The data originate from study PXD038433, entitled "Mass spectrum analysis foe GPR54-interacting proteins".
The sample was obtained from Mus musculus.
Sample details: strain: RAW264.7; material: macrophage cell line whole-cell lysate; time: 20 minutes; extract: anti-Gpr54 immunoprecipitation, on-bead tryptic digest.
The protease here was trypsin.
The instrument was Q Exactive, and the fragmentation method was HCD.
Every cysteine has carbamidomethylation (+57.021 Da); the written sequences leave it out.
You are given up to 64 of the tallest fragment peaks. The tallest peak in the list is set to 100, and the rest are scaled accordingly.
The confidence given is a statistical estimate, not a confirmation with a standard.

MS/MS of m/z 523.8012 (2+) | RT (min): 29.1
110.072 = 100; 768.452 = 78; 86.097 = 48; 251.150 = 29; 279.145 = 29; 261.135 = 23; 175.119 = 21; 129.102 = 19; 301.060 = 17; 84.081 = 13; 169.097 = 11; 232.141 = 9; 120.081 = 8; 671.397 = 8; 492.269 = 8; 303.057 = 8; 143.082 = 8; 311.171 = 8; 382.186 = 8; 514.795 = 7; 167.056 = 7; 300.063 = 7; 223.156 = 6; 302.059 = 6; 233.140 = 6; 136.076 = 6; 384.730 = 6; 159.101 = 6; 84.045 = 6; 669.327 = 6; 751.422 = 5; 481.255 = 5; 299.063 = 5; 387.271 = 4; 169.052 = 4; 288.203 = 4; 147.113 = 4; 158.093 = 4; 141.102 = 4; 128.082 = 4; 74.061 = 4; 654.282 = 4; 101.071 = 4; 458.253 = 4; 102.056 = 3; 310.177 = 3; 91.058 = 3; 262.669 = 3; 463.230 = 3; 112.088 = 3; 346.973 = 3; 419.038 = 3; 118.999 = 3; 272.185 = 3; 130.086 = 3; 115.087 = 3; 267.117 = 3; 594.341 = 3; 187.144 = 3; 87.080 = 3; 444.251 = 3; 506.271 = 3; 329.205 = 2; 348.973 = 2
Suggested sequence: [Formyl]-LHPFHVIR [80%]
Peak identities:
110.072 = 100 imm(H); 768.452 = 78 y6; 86.097 = 48 imm(L/I); 251.150 = 29 a2; 279.145 = 29 b2; 261.135 = 23 b2-H2O; 175.119 = 21 y1; 129.102 = 19 ?; 301.060 = 17 ?; 84.081 = 13 ?; 169.097 = 11 ?; 232.141 = 9 ?; 120.081 = 8 imm(F); 671.397 = 8 y5; 492.269 = 8 ?; 303.057 = 8 ?; 143.082 = 8 ?; 311.171 = 8 ?; 382.186 = 8 internal HPF; 514.795 = 7 precursor-H2O^2; 167.056 = 7 ?; 300.063 = 7 ?; 223.156 = 6 ?; 302.059 = 6 ?; 233.140 = 6 ?; 136.076 = 6 ?; 384.730 = 6 y6^2; 159.101 = 6 ?; 84.045 = 6 ?; 669.327 = 6 ?; 751.422 = 5 y6-NH3; 481.255 = 5 internal PFHV; 299.063 = 5 ?; 387.271 = 4 y3; 169.052 = 4 ?; 288.203 = 4 y2; 147.113 = 4 ?; 158.093 = 4 y1-NH3; 141.102 = 4 ?; 128.082 = 4 ?; 74.061 = 4 ?; 654.282 = 4 ?; 101.071 = 4 ?; 458.253 = 4 ?; 102.056 = 3 ?; 310.177 = 3 ?; 91.058 = 3 ?; 262.669 = 3 y4^2; 463.230 = 3 ?; 112.088 = 3 imm(R-NH3); 346.973 = 3 ?; 419.038 = 3 ?; 118.999 = 3 ?; 272.185 = 3 ?; 130.086 = 3 ?; 115.087 = 3 ?; 267.117 = 3 ?; 594.341 = 3 internal PFHVI; 187.144 = 3 ?; 87.080 = 3 ?; 444.251 = 3 ?; 506.271 = 3 ?; 329.205 = 2 ?; 348.973 = 2 ?